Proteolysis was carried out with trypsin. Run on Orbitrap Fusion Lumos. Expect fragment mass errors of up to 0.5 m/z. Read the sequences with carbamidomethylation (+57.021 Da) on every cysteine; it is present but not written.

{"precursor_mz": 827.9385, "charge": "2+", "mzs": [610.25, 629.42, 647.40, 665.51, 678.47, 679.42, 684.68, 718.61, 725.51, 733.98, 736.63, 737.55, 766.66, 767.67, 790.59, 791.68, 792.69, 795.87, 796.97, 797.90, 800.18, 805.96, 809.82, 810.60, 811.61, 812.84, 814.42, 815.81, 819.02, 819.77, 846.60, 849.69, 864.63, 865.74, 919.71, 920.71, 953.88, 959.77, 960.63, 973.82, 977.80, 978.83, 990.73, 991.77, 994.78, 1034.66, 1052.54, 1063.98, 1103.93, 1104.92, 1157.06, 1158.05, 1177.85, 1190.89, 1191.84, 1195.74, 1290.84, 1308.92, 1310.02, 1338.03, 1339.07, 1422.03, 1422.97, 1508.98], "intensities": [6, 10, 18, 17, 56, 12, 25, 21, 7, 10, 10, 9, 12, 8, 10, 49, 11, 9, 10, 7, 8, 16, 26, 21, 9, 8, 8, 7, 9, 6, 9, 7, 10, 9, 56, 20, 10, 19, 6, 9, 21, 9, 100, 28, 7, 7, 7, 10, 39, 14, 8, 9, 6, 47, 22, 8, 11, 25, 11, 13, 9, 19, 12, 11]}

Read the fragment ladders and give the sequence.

The precursor at m/z 827.9385, charge 2+, has a neutral mass of 1653.862 Da.

The y series goes from the C-terminus, and its starting value is water plus a proton (19.018):
y? 678.47: +659.45 = a gap, left open
y? 791.68: +113.21 = L/I
y? 919.71: +128.03 = K/Q
y? 990.73: +71.02 = A
y? 1103.93: +113.20 = L/I
y? 1190.89: +86.96 = S
y? 1338.03: +147.14 = F
The last y ion falls 316.84 short of MH+, which corresponds to a mass that would fit M + W

b fragments, read from the N-terminus, starting with one proton (1.007):
b? 665.51: +664.50 = a gap, left open
b? 736.63: +71.12 = A
b? 864.63: +128.00 = K/Q
b? 977.80: +113.17 = L/I
b? 1195.74: +217.94 = a mass that would fit A + F, or A + M(+15.99), or M + S
b? 1308.92: +113.18 = L/I
b? 1422.03: +113.11 = L/I
b? 1508.98: +86.95 = S
The whole peptide (MH+ - H2O) lies 127.88 above the last b ion, matching K/Q

So far the sequence reads [gap 316.84]FSLA(K/Q)L[gap 217.94]LLS(K/Q), with masses in place of the unread parts. L is written for L/I.

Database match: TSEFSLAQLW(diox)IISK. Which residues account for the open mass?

316.84 = TSE (calculated 317.122)
217.94 = W(diox) (calculated 218.069)
Whole peptide: calculated 1653.861 Da, measured 1653.862.

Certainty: 90%
What each peak is: 990.73 -> y8, 678.47 -> y5, 919.71 -> y7, 791.68 -> y6, 1190.89 -> y10, 1103.93 -> y9, 991.77 -> y8 13C, 1308.92 -> b11, 1191.84 -> y10 13C, 977.80 -> b9, 718.61 -> b7-H2O, 920.71 -> y7 13C, 1422.03 -> b12, 959.77 -> b9-H2O, 647.40 -> b6-H2O, 665.51 -> b6, 1104.92 -> y9 13C, 1338.03 -> y11, 1422.97 -> b12 13C, 679.42 -> y5 13C, 1508.98 -> b13, 792.69 -> y6 13C, 1310.02 -> b11 13C, 1290.84 -> b11-H2O, 864.63 -> b8, 736.63 -> b7, 978.83 -> b9 13C, 846.60 -> b8-H2O, 973.82 -> y8-NH3, 1339.07 -> y11 13C, 819.02 -> precursor-H2O²⁺, 1195.74 -> b10, 1177.85 -> b10-H2O